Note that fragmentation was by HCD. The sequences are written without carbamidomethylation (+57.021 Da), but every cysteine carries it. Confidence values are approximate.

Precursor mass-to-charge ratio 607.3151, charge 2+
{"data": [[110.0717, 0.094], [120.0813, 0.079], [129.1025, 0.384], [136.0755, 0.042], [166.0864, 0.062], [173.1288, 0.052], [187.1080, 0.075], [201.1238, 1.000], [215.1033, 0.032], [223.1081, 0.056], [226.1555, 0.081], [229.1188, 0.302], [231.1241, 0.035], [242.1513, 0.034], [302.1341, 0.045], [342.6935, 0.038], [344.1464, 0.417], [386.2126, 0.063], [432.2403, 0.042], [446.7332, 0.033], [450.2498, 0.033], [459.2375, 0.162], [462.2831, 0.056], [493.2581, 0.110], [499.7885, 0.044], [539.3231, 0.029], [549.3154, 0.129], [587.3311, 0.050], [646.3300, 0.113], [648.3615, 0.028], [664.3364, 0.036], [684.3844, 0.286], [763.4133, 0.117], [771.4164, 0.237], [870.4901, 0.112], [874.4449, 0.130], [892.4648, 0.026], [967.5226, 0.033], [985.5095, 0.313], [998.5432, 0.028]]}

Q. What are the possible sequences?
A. DIDVSPKHVGF
Match probability: 99%

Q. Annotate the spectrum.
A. 166.0864: y1, 223.1081: y2, 459.2375: y4, 587.3311: y5, 684.3844: y6, 342.6935: y6++, 771.4164: y7, 386.2126: y7++, 870.4901: y8, 985.5095: y9, 493.2581: y9++, 229.1188: b2, 344.1464: b3, 892.4648: b8, 446.7332: b8++, 874.4449: b8-H2O, 201.1238: a2, 187.1080: internal VS, 215.1033: internal DV, 226.1555: internal PK, 302.1341: internal DVS, 450.2498: internal SPKH, 462.2831: internal PKHV, 110.0717: H immonium, 120.0813: F immonium

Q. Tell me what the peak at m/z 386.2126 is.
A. m/z 386.2126: y7++, the last 7 residues (SPKHVGF), charge 2+.

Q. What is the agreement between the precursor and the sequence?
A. The theoretical value, m/z 607.3142, yields a relative error of +1.4 ppm.

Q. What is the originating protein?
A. Cytochrome P450 2A13 (CYP2A13, Q16696), residues 470 to 480 (shared; other genes: 1).

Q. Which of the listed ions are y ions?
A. y1, y2, y4, y5, y6, y7, y8 and y9.